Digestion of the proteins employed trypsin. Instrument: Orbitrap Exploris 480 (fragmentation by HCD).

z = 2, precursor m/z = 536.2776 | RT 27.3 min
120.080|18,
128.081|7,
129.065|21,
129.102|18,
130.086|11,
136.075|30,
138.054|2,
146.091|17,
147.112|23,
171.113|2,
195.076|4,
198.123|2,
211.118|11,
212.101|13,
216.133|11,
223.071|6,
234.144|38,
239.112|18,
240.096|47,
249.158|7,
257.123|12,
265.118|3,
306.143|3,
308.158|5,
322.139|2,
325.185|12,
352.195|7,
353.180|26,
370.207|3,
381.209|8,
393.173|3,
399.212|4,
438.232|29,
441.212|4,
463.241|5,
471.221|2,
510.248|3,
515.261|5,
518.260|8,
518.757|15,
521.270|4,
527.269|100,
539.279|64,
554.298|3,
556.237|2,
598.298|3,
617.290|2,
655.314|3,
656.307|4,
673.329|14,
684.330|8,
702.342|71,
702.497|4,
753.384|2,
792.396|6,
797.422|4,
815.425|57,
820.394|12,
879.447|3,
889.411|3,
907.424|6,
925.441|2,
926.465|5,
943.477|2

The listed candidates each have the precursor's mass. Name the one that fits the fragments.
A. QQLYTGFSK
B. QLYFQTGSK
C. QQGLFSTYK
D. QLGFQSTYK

(A)
How many b and y ions does each candidate match? 11 for A, 4 for B, 5 for C and 3 for D.

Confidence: near certain, 99%
Marked peaks:
immonium F: 120.080
y1-H2O: 129.102
y1-NH3: 130.086
immonium Y: 136.075
y1: 147.112
y2-H2O: 216.133
y2: 234.144
b2-H2O: 239.112
b2-NH3: 240.096
b2: 257.123
int. YT: 265.118
int. TGF: 306.143
int. YTG: 322.139
b3-H2O: 352.195
b3-NH3: 353.180
b3: 370.207
y3: 381.209
int. TGFS: 393.173
y7-H2O++: 399.212
y4: 438.232
y8-H2O++: 463.241
b4-H2O: 515.261
y5-H2O: 521.270
precursor-H2O++: 527.269
y5: 539.279
b5-NH3: 617.290
b6-H2O: 673.329
y6-H2O: 684.330
y6: 702.342
y7-H2O: 797.422
y7: 815.425
b7-H2O: 820.394
b8-H2O: 907.424
b8: 925.441
y8-NH3: 926.465
y8: 943.477